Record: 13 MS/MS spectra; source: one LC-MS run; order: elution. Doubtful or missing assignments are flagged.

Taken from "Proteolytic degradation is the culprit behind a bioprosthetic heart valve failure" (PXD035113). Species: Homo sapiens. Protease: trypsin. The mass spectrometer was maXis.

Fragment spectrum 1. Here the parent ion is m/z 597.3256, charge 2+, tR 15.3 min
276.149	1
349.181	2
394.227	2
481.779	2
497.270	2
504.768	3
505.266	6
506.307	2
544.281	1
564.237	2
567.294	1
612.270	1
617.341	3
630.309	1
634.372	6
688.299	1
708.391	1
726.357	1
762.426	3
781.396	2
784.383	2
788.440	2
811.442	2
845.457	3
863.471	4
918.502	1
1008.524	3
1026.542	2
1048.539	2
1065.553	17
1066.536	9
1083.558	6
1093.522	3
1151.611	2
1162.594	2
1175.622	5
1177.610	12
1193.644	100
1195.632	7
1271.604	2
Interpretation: unidentified

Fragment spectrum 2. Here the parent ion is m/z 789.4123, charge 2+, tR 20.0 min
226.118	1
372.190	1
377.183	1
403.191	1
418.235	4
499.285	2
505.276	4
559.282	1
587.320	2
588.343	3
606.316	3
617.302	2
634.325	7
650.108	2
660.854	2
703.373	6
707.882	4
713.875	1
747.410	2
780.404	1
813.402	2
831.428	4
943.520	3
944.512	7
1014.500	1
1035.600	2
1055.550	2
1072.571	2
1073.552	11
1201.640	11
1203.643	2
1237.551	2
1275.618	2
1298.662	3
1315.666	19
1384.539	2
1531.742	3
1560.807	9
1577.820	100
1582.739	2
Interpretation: INFVGGN(deam)KLQSTGNK (less likely); RIEISC(cam)ALATEASR selected as M+1 (less likely)
Different peptides fit this precursor.
Labelled peaks (first sequence):
- 634.325: y6
- 747.410: y7
- 1203.643: y12
- 831.428: b8
- 944.512: b9
- 1072.571: b10
- 1055.550: b10-NH3
- 780.404: precursor-H2O++
- 1577.820: precursor

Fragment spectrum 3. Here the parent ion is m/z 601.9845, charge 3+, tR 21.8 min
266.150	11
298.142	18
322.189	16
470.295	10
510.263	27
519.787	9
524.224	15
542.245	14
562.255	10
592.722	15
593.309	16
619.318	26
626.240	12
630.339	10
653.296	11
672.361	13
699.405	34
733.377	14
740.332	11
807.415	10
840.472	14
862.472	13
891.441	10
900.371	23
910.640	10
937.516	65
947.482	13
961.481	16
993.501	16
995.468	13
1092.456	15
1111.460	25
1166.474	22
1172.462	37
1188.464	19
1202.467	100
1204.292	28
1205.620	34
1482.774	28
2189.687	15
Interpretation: AHLPAEFTPAVHASLDK (more likely than not)
Labelled peaks:
- 840.472: y8
- 937.516: y9
- 519.787: y10++
- 593.309: y11++
- 1482.774: y14
- 322.189: b3
- 619.318: b6
- 733.377: y14-NH3++
- 298.142: internal PAE

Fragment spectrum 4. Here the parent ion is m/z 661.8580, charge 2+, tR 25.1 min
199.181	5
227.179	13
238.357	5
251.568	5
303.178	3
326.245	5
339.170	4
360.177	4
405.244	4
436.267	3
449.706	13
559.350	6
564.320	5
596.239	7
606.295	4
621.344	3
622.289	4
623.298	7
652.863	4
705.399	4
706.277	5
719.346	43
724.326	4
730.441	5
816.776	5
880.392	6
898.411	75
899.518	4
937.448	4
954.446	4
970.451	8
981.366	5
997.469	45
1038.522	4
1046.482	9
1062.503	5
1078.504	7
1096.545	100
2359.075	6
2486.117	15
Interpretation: unknown

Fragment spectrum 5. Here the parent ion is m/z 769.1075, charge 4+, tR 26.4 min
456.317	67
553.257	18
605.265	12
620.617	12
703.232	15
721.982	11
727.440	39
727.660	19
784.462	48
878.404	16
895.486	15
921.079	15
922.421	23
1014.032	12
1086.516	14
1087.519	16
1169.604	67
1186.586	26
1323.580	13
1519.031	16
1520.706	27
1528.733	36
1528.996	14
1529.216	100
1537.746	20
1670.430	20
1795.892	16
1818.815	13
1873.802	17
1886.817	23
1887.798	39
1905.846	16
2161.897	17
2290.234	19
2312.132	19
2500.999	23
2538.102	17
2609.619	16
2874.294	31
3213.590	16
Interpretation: QALEEFQKEVSSC(cam)HC(cam)APC(cam)QGN(deam)GVPVLK (highly likely)
Labelled peaks:
- 456.317: y4
- 727.440: y7
- 784.462: y8
- 1169.604: y11
- 1537.746: y14
- 921.079: y24+++
- 2874.294: y25
- 2161.897: b18
- 895.486: y9-NH3
- 1520.706: y14-NH3
- 553.257: b5-H2O
- 1086.516: b9-NH3
- 1886.817: b16-H2O
- 1887.798: b16-NH3
- 2500.999: b22-H2O
- 1087.519: b9-NH3 iso1

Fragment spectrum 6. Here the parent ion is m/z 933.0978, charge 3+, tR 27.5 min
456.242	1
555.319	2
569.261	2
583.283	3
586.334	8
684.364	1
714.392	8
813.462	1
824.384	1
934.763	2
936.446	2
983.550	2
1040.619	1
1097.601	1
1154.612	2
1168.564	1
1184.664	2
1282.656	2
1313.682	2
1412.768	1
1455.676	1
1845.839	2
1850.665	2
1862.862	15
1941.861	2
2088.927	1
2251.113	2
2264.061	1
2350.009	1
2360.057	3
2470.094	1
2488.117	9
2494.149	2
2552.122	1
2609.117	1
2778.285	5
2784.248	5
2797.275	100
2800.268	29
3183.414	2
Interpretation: LFQFHFHWGSTN(deam)EHGSEHTVDGVK (less likely); LFQ(deam)FHFHWGSTNEHGSEHTVDGVK (less likely); LFQFHFHWGSTNEHGSEHTVDGVK selected as M+1 (less likely)
Labelled peaks (first sequence):
- 583.283: y11++
- 2552.122: b22
- 2797.275: precursor

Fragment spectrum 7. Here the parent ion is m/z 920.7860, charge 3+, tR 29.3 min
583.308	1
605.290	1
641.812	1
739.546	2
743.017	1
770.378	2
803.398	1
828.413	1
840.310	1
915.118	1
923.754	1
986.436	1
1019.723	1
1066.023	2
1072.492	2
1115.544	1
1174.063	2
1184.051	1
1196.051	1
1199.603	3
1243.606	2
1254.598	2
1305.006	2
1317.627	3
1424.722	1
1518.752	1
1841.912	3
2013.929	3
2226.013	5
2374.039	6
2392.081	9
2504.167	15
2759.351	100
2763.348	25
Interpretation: none found

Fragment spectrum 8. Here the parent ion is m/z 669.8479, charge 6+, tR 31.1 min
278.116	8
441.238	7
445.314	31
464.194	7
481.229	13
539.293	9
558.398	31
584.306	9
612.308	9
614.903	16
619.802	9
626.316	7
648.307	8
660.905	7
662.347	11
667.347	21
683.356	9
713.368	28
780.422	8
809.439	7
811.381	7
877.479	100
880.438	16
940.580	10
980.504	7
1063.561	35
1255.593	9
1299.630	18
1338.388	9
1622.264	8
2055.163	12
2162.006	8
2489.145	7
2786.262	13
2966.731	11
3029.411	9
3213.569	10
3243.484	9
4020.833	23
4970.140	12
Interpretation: SFVHLEPMSHELPC(cam)GHTQTVQAHYILNGGTLLGLKK selected as M+1 (less likely); SFVHLEPMSHELPC(cam)GHTQTVQAHYILN(deam)GGTLLGLKK (less likely)
Labelled peaks (first sequence):
- 445.314: y4
- 558.398: y5
- 713.368: b6

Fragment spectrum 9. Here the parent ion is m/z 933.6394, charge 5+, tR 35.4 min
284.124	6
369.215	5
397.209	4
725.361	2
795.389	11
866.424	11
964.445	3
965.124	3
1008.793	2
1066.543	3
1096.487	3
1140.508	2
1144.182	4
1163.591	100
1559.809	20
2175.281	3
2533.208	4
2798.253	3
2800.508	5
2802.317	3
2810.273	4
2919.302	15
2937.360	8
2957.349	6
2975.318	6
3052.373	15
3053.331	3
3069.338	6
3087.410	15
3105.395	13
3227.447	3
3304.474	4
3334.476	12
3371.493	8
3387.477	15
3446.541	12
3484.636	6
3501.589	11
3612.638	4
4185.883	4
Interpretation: LK(hex)EC(cam)C(cam)EKPLLEKSHC(cam)IAEVENDEMPADLPSLAADFVESK (less likely); LKEC(cam)C(cam)EKPLLEK(hex)SHC(cam)IAEVENDEMPADLPSLAADFVESK (less likely); LKEC(cam)C(cam)EK(hex)PLLEKSHC(cam)IAEVENDEMPADLPSLAADFVESK (less likely)
Same sequence; the site is what is uncertain.
Labelled peaks (first sequence):
- 795.389: y7
- 866.424: y8
- 1066.543: y10
- 1163.591: y11
- 1559.809: y15
- 3105.395: b24
- 3501.589: b28
- 3371.493: b27-NH3
- 4185.883: b35-NH3
- 284.124: internal PAD
- 369.215: internal PSLA
- 397.209: internal PADL

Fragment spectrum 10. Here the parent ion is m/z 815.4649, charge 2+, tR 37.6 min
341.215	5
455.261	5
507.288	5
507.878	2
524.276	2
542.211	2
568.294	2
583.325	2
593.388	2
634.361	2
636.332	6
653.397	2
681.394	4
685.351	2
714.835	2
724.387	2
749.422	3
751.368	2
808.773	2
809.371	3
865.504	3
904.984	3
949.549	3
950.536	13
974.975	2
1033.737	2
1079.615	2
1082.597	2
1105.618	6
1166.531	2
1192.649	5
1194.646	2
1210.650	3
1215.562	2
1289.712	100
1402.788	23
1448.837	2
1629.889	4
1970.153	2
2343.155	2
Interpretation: LNLPSGVTVLEFNVK (almost certain)
Labelled peaks:
- 507.288: y4
- 636.332: y5
- 749.422: y6
- 949.549: y8
- 1105.618: y10
- 1192.649: y11
- 1289.712: y12
- 1402.788: y13
- 341.215: b3
- 681.394: b7
- 653.397: a7

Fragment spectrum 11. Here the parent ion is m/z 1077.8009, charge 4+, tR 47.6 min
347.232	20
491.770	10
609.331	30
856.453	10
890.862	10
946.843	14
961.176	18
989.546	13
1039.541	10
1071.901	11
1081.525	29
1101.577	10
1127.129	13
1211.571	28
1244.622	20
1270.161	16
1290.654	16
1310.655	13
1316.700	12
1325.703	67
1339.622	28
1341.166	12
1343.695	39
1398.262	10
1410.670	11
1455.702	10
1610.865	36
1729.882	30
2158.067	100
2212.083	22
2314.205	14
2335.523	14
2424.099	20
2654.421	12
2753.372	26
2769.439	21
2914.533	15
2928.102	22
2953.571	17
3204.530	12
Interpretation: FDPAKLDQIESVITATSAN(-nh3)TQLVLETLAQM(ox)DDLQDFLSK (less likely); FDPAKLDQIESVITATSANTQLVLETLAQ(-nh3)M(ox)DDLQDFLSK (less likely); FDPAKLDQIESVITATSANTQLVLETLAQM(ox)DDLQ(-nh3)DFLSK (less likely); FDPAKLDQIESVITATSANTQ(-nh3)LVLETLAQM(ox)DDLQDFLSK (less likely)
Same sequence; the site is what is uncertain.
Labelled peaks (first sequence):
- 347.232: y3
- 609.331: y5
- 1244.622: b11
- 1343.695: b12
- 1270.161: b24++
- 2769.439: b26
- 2953.571: b28
- 1039.541: y18-NH3++
- 1610.865: b15-H2O
- 856.453: b16-H2O++
- 1325.703: b25-H2O++

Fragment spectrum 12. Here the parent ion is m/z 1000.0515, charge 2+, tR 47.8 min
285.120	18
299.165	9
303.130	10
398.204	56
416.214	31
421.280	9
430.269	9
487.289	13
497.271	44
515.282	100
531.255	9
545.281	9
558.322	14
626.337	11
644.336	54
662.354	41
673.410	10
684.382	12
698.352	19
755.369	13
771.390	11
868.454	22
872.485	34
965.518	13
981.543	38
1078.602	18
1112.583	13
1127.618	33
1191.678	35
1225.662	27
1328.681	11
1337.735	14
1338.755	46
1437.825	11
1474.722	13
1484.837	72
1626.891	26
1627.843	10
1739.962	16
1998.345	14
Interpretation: NSTIVFPLPIDMLQGIIGA (almost certain)
Labelled peaks:
- 430.269: y5
- 558.322: y6
- 1127.618: y11
- 1337.735: y13
- 1484.837: y14
- 303.130: b3
- 416.214: b4
- 515.282: b5
- 662.354: b6
- 872.485: b8
- 1328.681: b12
- 1739.962: b16
- 285.120: b3-H2O
- 398.204: b4-H2O
- 497.271: b5-H2O
- 644.336: b6-H2O
- 487.289: a5
- 421.280: internal PLPI
- 698.352: internal PIDMLQ

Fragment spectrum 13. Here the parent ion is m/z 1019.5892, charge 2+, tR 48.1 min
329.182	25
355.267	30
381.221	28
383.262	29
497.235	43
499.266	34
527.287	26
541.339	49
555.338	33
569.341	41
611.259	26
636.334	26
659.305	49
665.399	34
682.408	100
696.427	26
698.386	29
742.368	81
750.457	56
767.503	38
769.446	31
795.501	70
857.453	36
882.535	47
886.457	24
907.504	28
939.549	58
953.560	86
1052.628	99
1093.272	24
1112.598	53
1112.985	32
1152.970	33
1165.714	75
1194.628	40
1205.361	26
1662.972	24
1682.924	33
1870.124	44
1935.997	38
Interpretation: GLLVGEILSAVLSQEGINIL (more likely than not)
Labelled peaks:
- 383.262: b4
- 682.408: b7
- 795.501: b8
- 882.535: b9
- 953.560: b10
- 1052.628: b11
- 1165.714: b12
- 355.267: a4
- 767.503: a8
- 329.182: internal LSQ